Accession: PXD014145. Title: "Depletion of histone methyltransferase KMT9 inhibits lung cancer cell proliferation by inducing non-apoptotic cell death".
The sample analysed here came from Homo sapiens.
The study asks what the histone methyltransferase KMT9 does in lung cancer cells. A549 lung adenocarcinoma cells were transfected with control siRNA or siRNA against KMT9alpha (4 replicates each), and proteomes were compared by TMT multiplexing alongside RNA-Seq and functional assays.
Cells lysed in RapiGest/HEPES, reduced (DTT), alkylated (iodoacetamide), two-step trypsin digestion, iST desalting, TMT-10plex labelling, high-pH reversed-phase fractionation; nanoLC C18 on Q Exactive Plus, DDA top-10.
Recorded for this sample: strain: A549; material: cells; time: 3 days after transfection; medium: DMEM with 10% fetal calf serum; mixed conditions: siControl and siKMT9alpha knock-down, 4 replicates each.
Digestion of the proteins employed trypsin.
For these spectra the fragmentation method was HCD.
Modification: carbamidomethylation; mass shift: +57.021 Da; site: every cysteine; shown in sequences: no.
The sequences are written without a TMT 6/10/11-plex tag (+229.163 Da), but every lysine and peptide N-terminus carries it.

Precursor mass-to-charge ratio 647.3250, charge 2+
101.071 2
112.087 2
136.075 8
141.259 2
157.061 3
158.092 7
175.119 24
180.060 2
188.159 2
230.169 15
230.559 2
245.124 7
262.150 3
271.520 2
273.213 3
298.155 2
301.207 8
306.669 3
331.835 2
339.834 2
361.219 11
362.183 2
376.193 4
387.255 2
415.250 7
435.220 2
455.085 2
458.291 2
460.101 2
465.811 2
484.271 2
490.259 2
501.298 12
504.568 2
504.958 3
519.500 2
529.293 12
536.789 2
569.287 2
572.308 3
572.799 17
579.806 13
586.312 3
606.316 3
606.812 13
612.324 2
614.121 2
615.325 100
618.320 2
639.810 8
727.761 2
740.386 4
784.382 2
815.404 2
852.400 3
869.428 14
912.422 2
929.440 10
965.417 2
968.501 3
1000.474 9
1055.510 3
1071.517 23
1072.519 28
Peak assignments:
175.119,y1 +R
262.150,y2 +S
361.219,y3 +V
490.259,y4 +E
618.320,y5 +Q
301.207,b1 +A
415.250,b2 +N
529.293,b3 +N
158.092,y1-NH3
245.124,y2-NH3
815.404,y7-CH4SO
929.440,y8-CH4SO
740.386,b5-CH4SO
869.428,b6-CH4SO
968.501,b7-CH4SO
273.213,a1
387.255,a2
501.298,a3
615.325,parent-CH4SO^2
101.071,imm Q
112.087,imm R-NH3
230.169,whole tag
Match: ANNM[Oxidation]QEVSR, near certain, 99%
Chemical formula: C48[13C]4H89N16[15N]O19S
Matched intensity: 57%
Bond coverage: 8 of 8
Protein match: Mitochondrial disaggregase (CLPB, Q9H078)
Position in protein: 144-152
Measured neutral mass: 1292.635 Da
Residues whose order the peaks leave open: none